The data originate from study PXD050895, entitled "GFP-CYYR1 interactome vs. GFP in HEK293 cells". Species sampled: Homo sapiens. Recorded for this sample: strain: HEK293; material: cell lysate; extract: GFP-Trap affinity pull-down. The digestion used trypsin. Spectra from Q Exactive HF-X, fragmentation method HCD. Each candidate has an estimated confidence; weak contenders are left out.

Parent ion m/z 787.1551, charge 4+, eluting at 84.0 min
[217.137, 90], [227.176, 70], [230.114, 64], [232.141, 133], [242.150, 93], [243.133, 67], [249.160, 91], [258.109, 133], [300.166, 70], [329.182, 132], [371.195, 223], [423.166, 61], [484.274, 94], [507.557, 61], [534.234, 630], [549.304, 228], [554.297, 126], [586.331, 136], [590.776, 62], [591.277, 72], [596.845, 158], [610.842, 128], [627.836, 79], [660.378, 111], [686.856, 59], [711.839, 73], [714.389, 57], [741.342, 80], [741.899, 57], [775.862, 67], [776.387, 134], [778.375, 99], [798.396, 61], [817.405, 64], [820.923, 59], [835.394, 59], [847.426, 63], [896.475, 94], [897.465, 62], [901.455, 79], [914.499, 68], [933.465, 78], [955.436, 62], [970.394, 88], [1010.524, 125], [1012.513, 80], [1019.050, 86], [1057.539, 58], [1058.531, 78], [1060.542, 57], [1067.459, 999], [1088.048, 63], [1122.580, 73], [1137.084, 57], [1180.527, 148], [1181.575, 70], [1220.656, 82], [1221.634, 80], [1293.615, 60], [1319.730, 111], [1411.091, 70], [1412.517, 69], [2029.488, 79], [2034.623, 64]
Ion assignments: 1067.459 y(10), 534.234 y(10)^2+, 1180.527 y(11), 258.109 internal-QE, 232.141 y(2), 610.842 b(12)^2+, 554.297 b(11)^2+, 1010.524 b(10), 660.378 b(13)^2+, 1319.730 b(13), 484.274 internal-IQEI, 242.150 internal-IQ, 970.394 y(9), 1220.656 b(12), 741.342 y(6), 711.839 y(13)^2+, 591.277 y(11)^2+ isotope, 227.176 internal-II, 775.862 y(14)^2+, 243.133 internal-EI, 230.114 internal-QE-CO, 1088.048 y(20)-H2O^2+, 590.776 y(11)^2+, 1293.615 y(12), 741.899 b(14)^2+
Shortlist:
1) VLGGINRNEGPLVYIQEIIPGGDCYKDGR: 90%
Chemical formula: C138H221N39O43S
Calculated mass: 3144.6026 Da
Error: -3.6 ppm
Share of listed intensity explained: 53%
Backbone bonds with an ion: 13 of 28
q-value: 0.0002
Source protein: Syntaxin-binding protein 4 (STXBP4, Q6ZWJ1)
Species: Homo sapiens
Order taken from the database: V1-G10, G21-D23, C24-D27, G28-R29